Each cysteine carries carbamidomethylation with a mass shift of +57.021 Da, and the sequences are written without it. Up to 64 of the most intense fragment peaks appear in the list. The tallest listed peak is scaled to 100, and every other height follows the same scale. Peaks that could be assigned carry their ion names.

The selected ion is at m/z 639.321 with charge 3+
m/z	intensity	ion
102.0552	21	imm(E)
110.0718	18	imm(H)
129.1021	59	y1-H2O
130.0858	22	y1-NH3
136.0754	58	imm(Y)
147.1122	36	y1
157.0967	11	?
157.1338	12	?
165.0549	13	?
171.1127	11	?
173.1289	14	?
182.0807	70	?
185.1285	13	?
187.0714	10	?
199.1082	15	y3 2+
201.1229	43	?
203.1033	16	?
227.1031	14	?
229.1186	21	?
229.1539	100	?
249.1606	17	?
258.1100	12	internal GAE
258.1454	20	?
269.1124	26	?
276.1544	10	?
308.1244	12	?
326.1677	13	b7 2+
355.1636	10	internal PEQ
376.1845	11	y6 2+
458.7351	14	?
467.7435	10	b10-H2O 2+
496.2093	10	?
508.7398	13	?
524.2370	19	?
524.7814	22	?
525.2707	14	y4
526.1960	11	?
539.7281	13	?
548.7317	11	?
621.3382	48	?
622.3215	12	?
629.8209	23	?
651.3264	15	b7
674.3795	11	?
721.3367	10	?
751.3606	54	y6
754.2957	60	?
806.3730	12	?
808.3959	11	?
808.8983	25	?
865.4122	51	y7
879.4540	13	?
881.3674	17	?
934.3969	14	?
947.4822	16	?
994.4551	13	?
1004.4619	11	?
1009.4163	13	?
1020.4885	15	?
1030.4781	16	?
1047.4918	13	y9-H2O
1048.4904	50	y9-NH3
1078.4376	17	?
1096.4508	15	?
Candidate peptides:
1. KHGAGAEISTVNPEQYSK (prob. 85%)
Mods: none
Chemical formula: C82H130N24O29
Share of listed intensity explained: 34%
Cleavages seen: 6 of 17
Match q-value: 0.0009
Precursor neutral mass: 1914.941 Da
Specificity: one end was not made by the enzyme
Stretches of unproven order: K1-E7, I8-V11, P13-E14, Y16-S17

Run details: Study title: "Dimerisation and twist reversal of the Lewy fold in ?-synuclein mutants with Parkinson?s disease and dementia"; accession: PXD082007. Sampled organism(s): Homo sapiens. Digestion enzyme: trypsin. Fragmentation | HCD.